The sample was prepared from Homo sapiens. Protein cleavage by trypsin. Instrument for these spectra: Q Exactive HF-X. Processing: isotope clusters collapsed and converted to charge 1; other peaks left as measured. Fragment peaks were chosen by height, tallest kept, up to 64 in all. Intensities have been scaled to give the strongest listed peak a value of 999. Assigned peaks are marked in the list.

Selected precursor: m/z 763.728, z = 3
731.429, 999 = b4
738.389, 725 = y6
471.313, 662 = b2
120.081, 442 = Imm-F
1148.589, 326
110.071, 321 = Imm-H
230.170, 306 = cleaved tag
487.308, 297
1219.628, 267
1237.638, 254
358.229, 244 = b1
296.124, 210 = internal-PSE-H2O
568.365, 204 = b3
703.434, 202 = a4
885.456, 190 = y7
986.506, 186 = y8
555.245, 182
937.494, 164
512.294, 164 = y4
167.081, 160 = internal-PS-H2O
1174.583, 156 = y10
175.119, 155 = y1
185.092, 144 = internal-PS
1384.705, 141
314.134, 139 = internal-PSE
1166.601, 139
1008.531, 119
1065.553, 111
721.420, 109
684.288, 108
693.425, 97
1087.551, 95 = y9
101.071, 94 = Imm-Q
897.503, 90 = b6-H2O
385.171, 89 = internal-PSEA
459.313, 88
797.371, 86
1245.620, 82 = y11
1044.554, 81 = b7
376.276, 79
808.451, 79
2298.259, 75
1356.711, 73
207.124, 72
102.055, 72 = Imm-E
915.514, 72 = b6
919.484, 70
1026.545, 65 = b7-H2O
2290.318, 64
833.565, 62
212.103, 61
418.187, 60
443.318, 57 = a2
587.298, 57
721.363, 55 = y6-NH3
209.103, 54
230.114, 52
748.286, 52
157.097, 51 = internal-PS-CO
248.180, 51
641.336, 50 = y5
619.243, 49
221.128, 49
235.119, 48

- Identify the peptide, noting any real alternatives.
  [+229.1629]-QLPYPSEASTTFPESHLR [0.99]

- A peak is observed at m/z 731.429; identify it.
  The peak at m/z 731.429 comes from b4, that is, the first 4 residues (QLPY), charge 1+.

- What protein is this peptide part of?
  Gamma-interferon-inducible protein 16 (IFI16, Q16666), residues 410 to 427.

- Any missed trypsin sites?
  Missed cleavages: none.

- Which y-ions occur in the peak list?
  y1, y4, y5, y6, y7, y8, y9, y10 and y11.